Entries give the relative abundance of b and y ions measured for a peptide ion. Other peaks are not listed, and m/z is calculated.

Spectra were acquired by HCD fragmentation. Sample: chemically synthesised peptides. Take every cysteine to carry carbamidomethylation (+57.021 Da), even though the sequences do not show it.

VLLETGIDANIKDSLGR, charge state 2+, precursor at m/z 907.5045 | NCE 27
213.160 25 b2
432.257 25 y4
680.365 50 y13++
744.886 50 y14++
801.428 100 y15++
973.543 50 y9
1088.569 50 y10
1258.675 50 y12
1359.723 50 y13

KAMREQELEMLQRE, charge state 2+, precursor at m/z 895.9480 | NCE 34
148.060 44 y1
200.139 37 b2
304.162 41 y2
331.180 30 b3
432.220 33 y3
437.216 33 b7++
487.281 33 b4
493.758 22 b8++
545.304 26 y4
558.279 96 b9++
616.324 26 b5
623.800 41 b10++
676.345 100 y5
744.382 19 b6
805.387 44 y6
822.421 26 b13++
873.425 70 b7

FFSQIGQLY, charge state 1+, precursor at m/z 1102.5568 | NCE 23
295.144 3 b2
423.224 3 y3
480.245 3 y4
510.235 21 b4
593.329 27 y5
623.319 54 b5
680.340 13 b6
721.388 10 y6
808.399 68 b7
921.483 100 b8

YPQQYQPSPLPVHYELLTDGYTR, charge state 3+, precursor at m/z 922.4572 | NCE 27
175.119 4 y1
261.123 7 b2
389.182 11 b3
496.251 30 y4
517.241 19 b4
611.278 7 y5
680.304 11 b5
684.333 37 y11++
712.326 19 y6
768.386 19 b13++
782.394 44 y13++
808.362 30 b6
825.410 19 y7
849.917 11 b14++
887.462 22 y15++
914.439 11 b15++
930.978 7 y16++
938.494 19 y8
970.981 19 b16++
979.505 100 y17++
992.447 7 b8
1027.523 4 b17++
1067.537 30 y9
1125.066 26 y19++
1135.560 7 b19++
1189.095 11 y20++
1202.584 22 b10
1230.600 33 y10
1245.602 7 b21++
1253.124 7 y21++
1367.659 11 y11
1398.705 11 b12
1563.780 11 y13

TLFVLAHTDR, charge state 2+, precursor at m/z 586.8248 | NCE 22
175.119 11 y1
215.139 35 b2
290.146 2 y2
362.207 37 b3
391.194 7 y3
406.225 14 y7++
461.276 21 b4
479.759 100 y8++
528.253 26 y4
536.301 8 y9++
574.360 10 b5
599.290 53 y5
645.397 6 b6
712.374 56 y6
782.456 3 b7
811.442 32 y7
883.504 2 b8
958.510 55 y8
998.531 10 b9

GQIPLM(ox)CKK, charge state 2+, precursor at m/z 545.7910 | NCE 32
147.113 2 y1
186.087 100 b2
299.171 8 b3
396.709 27 y6++
435.238 4 y3
453.251 7 y7++
582.274 6 y4
695.358 5 y5
792.411 77 y6
905.495 8 y7

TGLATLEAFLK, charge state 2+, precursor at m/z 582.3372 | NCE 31
147.113 8 y1
159.076 31 b2
260.197 9 y2
272.160 71 b3
343.198 15 b4
360.718 1 y6++
407.265 10 y3
411.242 3 y7++
444.245 4 b5
446.761 1 y8++
478.302 16 y4
503.303 2 y9++
607.345 28 y5
720.429 34 y6
821.477 86 y7
892.514 100 y8
1005.598 12 y9
1062.619 9 y10

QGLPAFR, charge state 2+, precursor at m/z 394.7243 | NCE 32
175.119 14 y1
186.087 10 b2
245.642 42 y4++
299.171 8 b3
322.187 11 y2
393.224 27 y3
490.277 100 y4
603.361 12 y5
660.383 12 y6

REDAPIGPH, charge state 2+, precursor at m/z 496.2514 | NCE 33
156.077 35 y1
253.130 31 y2
285.138 14 b5++
286.151 2 b2
310.151 35 y3
370.190 4 b7++
401.178 30 b3
423.235 4 y4
472.215 25 b4
520.288 6 y5
569.268 6 b5
591.325 10 y6
682.352 28 b6
706.352 2 y7
739.373 100 b7
835.394 2 y8
836.426 3 b8

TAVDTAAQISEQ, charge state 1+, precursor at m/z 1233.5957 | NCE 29
147.076 17 y1
173.092 14 b2
272.160 7 b3
276.119 7 y2
363.151 23 y3
387.187 26 b4
476.235 17 y4
488.235 26 b5
559.272 62 b6
604.294 29 y5
630.309 74 b7
675.331 20 y6
746.368 6 y7
758.368 100 b8
847.416 4 y8
871.452 75 b9
958.484 7 b10
1087.527 6 b11

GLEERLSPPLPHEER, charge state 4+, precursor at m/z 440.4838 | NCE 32
171.113 14 b2
175.119 9 y1
285.635 17 y4++
304.162 14 y2
325.507 3 y8+++
334.162 59 y5++
390.704 1 y6++
433.204 14 y3
439.230 5 y7++
487.260 7 y12+++
487.756 18 y8++
530.274 16 y13+++
531.272 3 y9++
570.263 22 y4
585.299 4 b5
667.316 100 y5
698.383 2 b6
780.400 7 y6
785.415 2 b7
877.453 9 y7

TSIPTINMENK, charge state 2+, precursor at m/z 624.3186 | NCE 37
147.113 12 y1
189.087 44 b2
261.156 26 y2
390.198 12 y3
473.737 26 y8++
521.239 25 y4
635.282 43 y5
748.366 34 y6
849.413 32 y7
946.466 100 y8
1059.550 4 y9